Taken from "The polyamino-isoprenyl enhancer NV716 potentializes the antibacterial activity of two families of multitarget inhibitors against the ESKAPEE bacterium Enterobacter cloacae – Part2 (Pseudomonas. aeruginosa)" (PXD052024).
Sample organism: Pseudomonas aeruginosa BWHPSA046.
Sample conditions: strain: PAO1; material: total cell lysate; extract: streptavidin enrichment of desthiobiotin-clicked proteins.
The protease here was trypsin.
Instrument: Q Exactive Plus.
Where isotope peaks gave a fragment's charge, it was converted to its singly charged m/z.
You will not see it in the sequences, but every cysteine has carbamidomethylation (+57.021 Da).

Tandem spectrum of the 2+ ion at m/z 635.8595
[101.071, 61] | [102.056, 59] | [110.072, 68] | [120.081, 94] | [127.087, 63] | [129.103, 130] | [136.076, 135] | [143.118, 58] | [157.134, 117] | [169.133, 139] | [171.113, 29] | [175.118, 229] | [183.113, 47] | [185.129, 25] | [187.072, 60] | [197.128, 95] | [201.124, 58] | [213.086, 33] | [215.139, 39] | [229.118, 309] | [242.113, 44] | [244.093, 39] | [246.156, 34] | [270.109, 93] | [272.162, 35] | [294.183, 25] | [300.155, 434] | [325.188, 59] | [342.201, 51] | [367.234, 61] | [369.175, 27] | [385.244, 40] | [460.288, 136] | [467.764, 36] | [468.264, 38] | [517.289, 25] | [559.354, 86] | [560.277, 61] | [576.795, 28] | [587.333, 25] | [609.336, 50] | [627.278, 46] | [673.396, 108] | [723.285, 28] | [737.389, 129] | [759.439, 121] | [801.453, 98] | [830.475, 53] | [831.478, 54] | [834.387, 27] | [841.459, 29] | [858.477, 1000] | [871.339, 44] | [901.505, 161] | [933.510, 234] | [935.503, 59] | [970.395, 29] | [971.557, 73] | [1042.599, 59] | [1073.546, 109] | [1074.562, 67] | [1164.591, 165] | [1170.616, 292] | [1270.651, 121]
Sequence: LDAIGQNVATIR
Conf.: 0.99
Molecular formula: C54H95N17O18; Precursor mass error: +0.3 ppm; Intensity explained: 50%; Observed mass: 1269.704 Da; Stretches of unproven order: L1-D2, A9-I11
Labelled peaks: Imm-Q 101.071, internal-IG-CO 143.118, internal-AI-CO 157.134, internal-IG 171.113, y1 175.118, internal-AI 185.129, internal-DA 187.072, internal-TI-H2O 197.128, a2 201.124, internal-TI 215.139, b2 229.118, a3 272.162, b3 300.155, internal-VATI 385.244, y4 460.288, y5 559.354, y6 673.396, y7 801.453, y8-NH3 841.459, y8 858.477, y9 971.557, y10 1042.599